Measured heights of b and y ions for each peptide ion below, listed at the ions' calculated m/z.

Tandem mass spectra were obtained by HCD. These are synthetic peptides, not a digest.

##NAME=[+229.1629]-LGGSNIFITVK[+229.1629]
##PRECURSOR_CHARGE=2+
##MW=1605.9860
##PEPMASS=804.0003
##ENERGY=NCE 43
#m/z, интенсивность (%), отнесение
343.254, 52, b1
376.276, 87, y1
400.276, 20, b2
457.297, 16, b3
475.344, 29, y2
544.329, 20, b4
576.392, 43, y3
658.372, 100, b5
689.476, 12, y4
771.456, 62, b6
836.544, 21, y5
918.525, 60, b7
1031.609, 16, b8
1132.656, 9, b9
1264.746, 8, y10
END

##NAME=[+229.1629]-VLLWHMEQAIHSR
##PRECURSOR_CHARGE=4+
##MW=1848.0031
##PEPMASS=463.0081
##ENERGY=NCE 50
#m/z, интенсивность (%), отнесение
175.119, 34, y1
200.109, 10, y3++
262.151, 34, y2
329.239, 100, b1
399.210, 30, y3
439.776, 6, b5++
442.323, 96, b2
512.294, 7, y4
555.407, 72, b3
583.331, 6, y5
711.390, 4, y6
741.486, 22, b4
840.432, 3, y7
878.545, 1, b5
971.473, 3, y8
END

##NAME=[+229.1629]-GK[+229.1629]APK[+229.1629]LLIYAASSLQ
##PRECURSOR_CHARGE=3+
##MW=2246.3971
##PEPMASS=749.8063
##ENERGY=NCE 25
#m/z, интенсивность (%), отнесение
147.076, 100, y1
260.160, 45, y2
347.193, 10, y3
358.247, 4, b3++
434.225, 12, y4
505.262, 6, y5
576.299, 4, y6
585.402, 2, b5++
641.944, 6, b6++
698.486, 16, b7++
739.362, 6, y7
755.028, 37, b8++
836.560, 24, b9++
872.079, 31, b10++
907.597, 43, b11++
951.113, 43, b12++
994.629, 51, b13++
1051.171, 37, b14++
END

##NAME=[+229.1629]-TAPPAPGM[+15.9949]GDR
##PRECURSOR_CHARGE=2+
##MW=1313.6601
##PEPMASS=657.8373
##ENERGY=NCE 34
#m/z, интенсивность (%), отнесение
175.119, 34, y1
290.146, 1, y2
331.218, 42, b1
347.167, 4, y3
402.255, 100, b2
457.213, 12, y9++
499.308, 5, b3
648.277, 6, y6
667.398, 38, b5
719.314, 1, y7
816.367, 7, y8
913.420, 36, y9
968.507, 1, b8
984.457, 11, y10
1140.556, 6, b10
END

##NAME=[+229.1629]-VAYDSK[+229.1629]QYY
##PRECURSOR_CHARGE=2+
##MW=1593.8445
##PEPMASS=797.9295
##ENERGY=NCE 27
#m/z, интенсивность (%), отнесение
329.239, 51, b1
400.276, 34, b2
561.832, 24, b6++
563.339, 19, b3
625.861, 91, b7++
678.366, 92, b4
707.393, 85, b8++
830.461, 7, y4
917.493, 97, y5
1032.520, 29, y6
1195.583, 43, y7
1266.620, 100, y8
END

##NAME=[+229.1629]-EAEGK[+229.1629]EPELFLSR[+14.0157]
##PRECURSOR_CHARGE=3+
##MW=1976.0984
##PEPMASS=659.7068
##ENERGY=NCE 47
#m/z, интенсивность (%), отнесение
189.135, 100, y1
276.167, 11, y2
359.213, 57, b1
389.251, 8, y3
430.250, 26, b2
487.290, 12, b5++
536.319, 8, y4
551.811, 27, b6++
559.292, 24, b3
600.337, 8, b7++
616.314, 11, b4
649.403, 15, y5
664.859, 35, b8++
709.914, 2, y10++
721.401, 6, b9++
778.446, 2, y6
875.499, 22, y7
1004.541, 3, y8
END

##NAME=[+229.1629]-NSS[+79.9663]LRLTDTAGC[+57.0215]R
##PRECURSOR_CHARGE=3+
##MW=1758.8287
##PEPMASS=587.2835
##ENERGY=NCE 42
#m/z, интенсивность (%), отнесение
175.119, 62, y1
335.150, 4, y2
344.213, 26, b1
392.171, 14, y3
431.245, 7, b2
434.218, 2, b5++
463.208, 24, y4
525.261, 5, y9++
564.256, 100, y5
581.803, 17, y10++
679.283, 29, y6
780.331, 33, y7
893.415, 23, y8
END

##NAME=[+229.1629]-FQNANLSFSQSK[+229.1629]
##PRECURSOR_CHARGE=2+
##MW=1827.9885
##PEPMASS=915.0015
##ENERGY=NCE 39
#m/z, интенсивность (%), отнесение
376.276, 68, y1
377.239, 100, b1
463.308, 70, y2
505.297, 74, b2
591.366, 53, y3
619.340, 76, b3
678.398, 60, y4
690.377, 48, b4
804.420, 86, b5
825.467, 34, y5
912.499, 53, y6
917.504, 38, b6
1004.536, 27, b7
1025.583, 17, y7
1139.626, 15, y8
1151.605, 9, b8
1210.663, 13, y9
1238.637, 8, b9
1324.706, 7, y10
1366.695, 4, b10
1452.764, 5, y11
END

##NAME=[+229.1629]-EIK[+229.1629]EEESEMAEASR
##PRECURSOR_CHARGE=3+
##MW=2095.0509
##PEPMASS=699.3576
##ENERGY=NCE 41
#m/z, интенсивность (%), отнесение
175.119, 79, y1
262.151, 9, y2
333.188, 47, y3
359.213, 70, b1
415.281, 12, b3++
462.231, 8, y4
472.297, 22, b2
479.802, 16, b4++
533.268, 14, y5
544.324, 26, b5++
608.845, 30, b6++
652.361, 34, b7++
664.308, 30, y6
716.882, 100, b8++
782.402, 34, b9++
793.351, 9, y7
812.888, 7, y12++
817.921, 19, b10++
869.430, 14, y13++
880.383, 29, y8
882.442, 10, b11++
961.477, 13, b13++
1009.425, 18, y9
1138.468, 14, y10
1267.511, 13, y11
END

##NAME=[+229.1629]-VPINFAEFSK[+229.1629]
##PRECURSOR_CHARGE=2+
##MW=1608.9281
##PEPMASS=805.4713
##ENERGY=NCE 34
#m/z, интенсивность (%), отнесение
329.239, 100, b1
376.276, 8, y1
426.291, 3, b2
463.308, 12, y2
539.375, 5, b3
610.376, 16, y3
641.356, 11, y9++
653.418, 5, b4
739.419, 13, y4
800.487, 4, b5
810.456, 13, y5
871.524, 2, b6
957.524, 7, y6
1000.567, 5, b7
1071.567, 10, y7
1147.635, 1, b8
1184.651, 2, y8
1234.667, 1, b9
1281.704, 58, y9
END

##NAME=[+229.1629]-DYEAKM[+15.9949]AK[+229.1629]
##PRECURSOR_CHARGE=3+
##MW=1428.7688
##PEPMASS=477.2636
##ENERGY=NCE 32
#m/z, интенсивность (%), отнесение
297.678, 14, y3++
345.197, 14, b1
361.725, 16, y4++
376.276, 50, y1
397.244, 20, y5++
418.721, 2, b5++
447.313, 100, y2
492.239, 10, b6++
508.260, 14, b2
527.757, 3, b7++
543.297, 3, y7++
594.348, 53, y3
637.303, 84, b3
708.340, 76, b4
722.443, 2, y4
836.435, 38, b5
END

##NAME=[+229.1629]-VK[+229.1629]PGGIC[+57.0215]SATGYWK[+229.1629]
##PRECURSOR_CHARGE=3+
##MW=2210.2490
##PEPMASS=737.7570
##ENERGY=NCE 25
#m/z, интенсивность (%), отнесение
329.239, 16, b1
343.752, 28, b2++
376.276, 56, y1
420.789, 8, b4++
449.300, 12, b5++
505.842, 36, b6++
562.355, 64, y2
585.857, 44, b7++
629.373, 28, b8++
664.892, 80, b9++
686.497, 12, b2
715.416, 100, b10++
725.418, 36, y3
743.926, 52, b11++
763.387, 12, y12++
782.440, 72, y4
825.458, 60, b12++
883.488, 52, y5
918.498, 28, b13++
942.016, 20, y13++
954.525, 20, y6
1041.557, 24, y7
1201.587, 16, y8
1525.767, 8, y12
END